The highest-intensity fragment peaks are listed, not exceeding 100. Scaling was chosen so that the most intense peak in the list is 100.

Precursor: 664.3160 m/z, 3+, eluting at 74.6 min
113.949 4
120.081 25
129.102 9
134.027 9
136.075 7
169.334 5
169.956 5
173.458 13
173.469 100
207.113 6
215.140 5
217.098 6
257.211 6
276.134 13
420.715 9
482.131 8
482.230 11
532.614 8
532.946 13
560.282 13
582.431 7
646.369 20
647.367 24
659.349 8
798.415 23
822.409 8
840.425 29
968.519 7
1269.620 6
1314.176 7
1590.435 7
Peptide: FSC[+58.0055]PPNFTAKPPASESPR
Confidence: possible
Alternative assignments: none
Neutral mass: 1989.926 Da
Annotated peaks:
840.425 → y8
420.715 → y8^2
968.519 → y9
798.415 → y15^2
532.614 → y15^3
822.409 → y8-H2O
217.098 → b2-H2O
207.113 → a2
659.349 → int(PNFTAK)
120.081 → imm F
532.946 → y15^3 iso1

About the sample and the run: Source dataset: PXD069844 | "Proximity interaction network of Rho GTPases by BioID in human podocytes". Sample species: Homo sapiens. The sample: material: immortalized podocytes, streptavidin pulldown. Protease for the digest: trypsin. The instrument in this experiment was Orbitrap Fusion.